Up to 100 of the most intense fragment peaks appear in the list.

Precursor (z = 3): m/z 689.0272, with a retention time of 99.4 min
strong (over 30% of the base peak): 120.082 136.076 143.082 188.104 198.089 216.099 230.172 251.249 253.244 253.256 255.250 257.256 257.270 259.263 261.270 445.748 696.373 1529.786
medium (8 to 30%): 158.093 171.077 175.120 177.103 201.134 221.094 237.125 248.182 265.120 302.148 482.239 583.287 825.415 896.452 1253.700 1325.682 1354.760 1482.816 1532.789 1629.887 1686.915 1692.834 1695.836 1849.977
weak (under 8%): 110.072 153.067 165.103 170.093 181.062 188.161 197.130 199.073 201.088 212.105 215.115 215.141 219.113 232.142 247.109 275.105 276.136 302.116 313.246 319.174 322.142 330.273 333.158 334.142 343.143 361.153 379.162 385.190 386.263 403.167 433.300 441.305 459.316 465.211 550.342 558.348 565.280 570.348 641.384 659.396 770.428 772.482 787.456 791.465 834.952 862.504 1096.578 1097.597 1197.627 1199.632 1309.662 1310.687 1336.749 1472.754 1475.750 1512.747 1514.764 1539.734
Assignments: 175.120 [y1], 232.142 [y2], 319.174 [y3], 482.239 [y4], 583.287 [y5], 696.373 [y6], 825.415 [y7], 896.452 [y8], 1354.760 [y10], 1482.816 [y11], 1629.887 [y12], 1686.915 [y13], 1849.977 [y14], 216.099 [b2], 379.162 [b3], 158.093 [y1-NH3], 215.115 [y2-NH3], 302.148 [y3-NH3], 465.211 [y4-NH3], 565.280 [y5-H2O], 1336.749 [y10-H2O], 834.952 [y13-H2O++], 198.089 [b2-H2O], 199.073 [b2-NH3], 361.153 [b3-H2O], 188.104 [a2], 322.142 [internal-TYG], 333.158 [internal-GFQ], 558.348 [internal-K[+229.1629]AE], 659.396 [internal-TK[+229.1629]AE], 120.082 [immonium F], 136.076 [immonium Y], 230.172 [tag ion]
Best candidate: NTYGFQTK[+229.1629]AELTYSGR
Chance of being right: 0.99
Modifications: a TMT 6/10/11-plex tag on K8
Monoisotopic mass: 2064.0479 Da
Precursor error: +5.7 ppm
Share of listed intensity explained: 43%
Bonds covered: 13 of 15
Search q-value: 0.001
Precursor neutral mass: 2064.060 Da

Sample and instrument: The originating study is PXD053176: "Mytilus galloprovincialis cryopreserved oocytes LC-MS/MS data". The biological material was derived from Mytilus galloprovincialis. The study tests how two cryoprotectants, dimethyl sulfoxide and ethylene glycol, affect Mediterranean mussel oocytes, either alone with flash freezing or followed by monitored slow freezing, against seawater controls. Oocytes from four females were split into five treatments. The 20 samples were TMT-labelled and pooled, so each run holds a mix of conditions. Recorded for this sample: material: oocytes; multiplexed conditions: seawater control, DMSO 1.5 M, ethylene glycol 1.5 M, each cryoprotectant with flash freezing or monitored slow freezing; fraction: 8. Protease for the digest: trypsin. Acquired on LTQ Orbitrap Elite.